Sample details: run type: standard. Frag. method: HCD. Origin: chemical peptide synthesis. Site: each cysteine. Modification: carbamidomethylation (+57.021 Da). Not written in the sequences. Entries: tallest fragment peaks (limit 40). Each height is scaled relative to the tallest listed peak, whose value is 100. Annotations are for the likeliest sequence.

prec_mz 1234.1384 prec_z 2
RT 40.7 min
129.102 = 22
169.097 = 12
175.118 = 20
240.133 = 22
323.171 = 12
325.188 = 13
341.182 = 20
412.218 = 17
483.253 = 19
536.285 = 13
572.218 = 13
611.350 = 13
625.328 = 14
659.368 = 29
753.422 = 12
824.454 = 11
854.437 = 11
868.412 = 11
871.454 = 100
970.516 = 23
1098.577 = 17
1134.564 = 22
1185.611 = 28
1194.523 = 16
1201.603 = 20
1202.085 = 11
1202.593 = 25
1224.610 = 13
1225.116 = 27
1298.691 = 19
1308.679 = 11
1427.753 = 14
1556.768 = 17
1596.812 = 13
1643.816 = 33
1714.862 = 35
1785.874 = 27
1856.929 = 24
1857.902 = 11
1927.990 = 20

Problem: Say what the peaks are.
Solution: 175.118 is y1 | 659.368 is y5 | 871.454 is y7 | 970.516 is y8 | 1098.577 is y9 | 1185.611 is y10 | 1298.691 is y11 | 1427.753 is y12 | 1556.768 is y13 | 1643.816 is y14 | 1714.862 is y15 | 1785.874 is y16 | 1856.929 is y17 | 1927.990 is y18 | 1134.564 is y22++ | 611.350 is b7 | 753.422 is b9 | 824.454 is b10 | 1596.812 is b17 | 854.437 is y7-NH3 | 1225.116 is precursor-H2O++ | 169.097 is int. PA | 240.133 is int. PAA | 325.188 is int. QVP | 341.182 is int. PAAT | 412.218 is int. SQVP | 483.253 is int. PAATAA

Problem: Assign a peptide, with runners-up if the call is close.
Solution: AKPAATAAAASEELSQVPDEELLR
How sure: confident

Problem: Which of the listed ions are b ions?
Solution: b7, b9, b10 and b17.

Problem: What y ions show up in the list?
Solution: y1, y5, y7, y8, y9, y10, y11, y12, y13, y14, y15, y16, y17, y18 and y22.